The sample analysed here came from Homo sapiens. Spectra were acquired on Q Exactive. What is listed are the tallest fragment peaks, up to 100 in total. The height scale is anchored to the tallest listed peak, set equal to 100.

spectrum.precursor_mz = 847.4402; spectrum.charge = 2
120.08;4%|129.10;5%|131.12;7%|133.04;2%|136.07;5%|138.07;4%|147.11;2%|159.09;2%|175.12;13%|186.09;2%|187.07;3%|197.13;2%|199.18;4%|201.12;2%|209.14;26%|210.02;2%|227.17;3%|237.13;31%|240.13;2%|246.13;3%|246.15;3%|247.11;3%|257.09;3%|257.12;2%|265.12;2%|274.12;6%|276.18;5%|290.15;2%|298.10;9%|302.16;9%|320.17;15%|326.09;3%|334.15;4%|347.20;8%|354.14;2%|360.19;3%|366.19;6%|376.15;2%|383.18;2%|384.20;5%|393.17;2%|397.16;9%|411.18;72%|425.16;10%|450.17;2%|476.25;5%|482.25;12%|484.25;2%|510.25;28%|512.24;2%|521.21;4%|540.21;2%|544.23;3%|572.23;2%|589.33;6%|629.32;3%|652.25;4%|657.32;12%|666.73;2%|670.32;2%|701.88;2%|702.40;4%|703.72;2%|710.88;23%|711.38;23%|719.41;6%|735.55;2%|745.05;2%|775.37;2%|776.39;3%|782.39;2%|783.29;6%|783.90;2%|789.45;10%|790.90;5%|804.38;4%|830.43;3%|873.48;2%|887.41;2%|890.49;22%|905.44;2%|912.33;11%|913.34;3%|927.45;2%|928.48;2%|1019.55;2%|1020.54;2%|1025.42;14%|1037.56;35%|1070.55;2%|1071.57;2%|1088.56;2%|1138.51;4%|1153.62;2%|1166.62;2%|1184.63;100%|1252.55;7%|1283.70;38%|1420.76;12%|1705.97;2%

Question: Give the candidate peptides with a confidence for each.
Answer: LC[+57.0215]HVFFTSLLETAR (99%)

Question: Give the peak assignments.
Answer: 120.08: immonium F, 133.04: immonium C(cam), 175.12: y1, 199.18: internal LL-CO, 201.12: internal SL, 209.14: internal HV-CO, 227.17: internal LL, 237.13: internal HV, 246.13: a2, 246.15: y2, 274.12: b2, 298.10: internal C[+57.0215]H, 347.20: y3, 383.18: a3, 384.20: internal HVF, 393.17: b3-H2O, 397.16: internal C[+57.0215]HV, 411.18: b3, 476.25: y4, 482.25: a4, 510.25: b4, 544.23: internal C[+57.0215]HVF, 589.33: y5, 629.32: a5, 657.32: b5, 701.88: y12-H2O²⁺, 710.88: y12²⁺, 711.38: y12²⁺+i, 782.39: y13-NH3²⁺, 789.45: y7, 790.90: y13²⁺, 890.49: y8, 905.44: b7, 1019.55: y9-H2O, 1020.54: y9-NH3, 1037.56: y9, 1166.62: y10-H2O, 1184.63: y10, 1283.70: y11, 1420.76: y12

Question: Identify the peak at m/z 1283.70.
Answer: The signal at m/z 1283.70 corresponds to y11, namely the last 11 residues (VFFTSLLETAR), charge 1+.